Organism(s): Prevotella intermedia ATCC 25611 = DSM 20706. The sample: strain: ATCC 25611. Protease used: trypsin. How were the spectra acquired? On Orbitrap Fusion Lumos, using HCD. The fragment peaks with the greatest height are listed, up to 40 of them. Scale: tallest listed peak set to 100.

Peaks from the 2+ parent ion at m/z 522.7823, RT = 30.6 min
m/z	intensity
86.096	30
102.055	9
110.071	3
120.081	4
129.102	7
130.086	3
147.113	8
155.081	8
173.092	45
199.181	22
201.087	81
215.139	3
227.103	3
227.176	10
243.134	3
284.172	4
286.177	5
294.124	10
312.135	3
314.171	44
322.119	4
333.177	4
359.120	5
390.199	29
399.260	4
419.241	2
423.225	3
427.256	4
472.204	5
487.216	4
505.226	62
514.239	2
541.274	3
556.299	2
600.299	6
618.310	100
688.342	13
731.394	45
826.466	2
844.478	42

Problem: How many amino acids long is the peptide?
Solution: 10 residues long.

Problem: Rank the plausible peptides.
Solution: AELILN(+0.98)GGEK, 99%

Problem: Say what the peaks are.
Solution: y(1) (147.113) | y(3) (333.177) | y(4) (390.199) | y(5) (505.226) | y(6) (618.310) | y(7) (731.394) | y(8) (844.478) | b(2) (201.087) | b(3) (314.171) | b(4) (427.256) | y(1)-H2O (129.102) | y(1)-NH3 (130.086) | y(5)-H2O (487.216) | y(6)-H2O (600.299) | y(8)-H2O (826.466) | a(2) (173.092) | a(3) (286.177) | a(4) (399.260) | LI-CO internal (199.181) | EL-CO internal (215.139) | LI internal (227.176) | EL internal (243.134) | N(+0.98)GGE internal (359.120) | imm. L/I (86.096) | imm. E (102.055)

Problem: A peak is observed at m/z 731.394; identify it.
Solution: m/z: 731.394 | Ion: y(7) | Description: the last 7 residues (ILNGGEK), charge 1+

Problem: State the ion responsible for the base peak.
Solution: The peak at m/z 618.310 belongs to y(6), i.e. the last 6 residues (LNGGEK), charge 1+.

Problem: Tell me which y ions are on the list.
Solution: y1, y3, y4, y5, y6, y7 and y8.

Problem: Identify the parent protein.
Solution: Protein GrpE (grpE, A0A2D3NEK7), residues 89 to 98.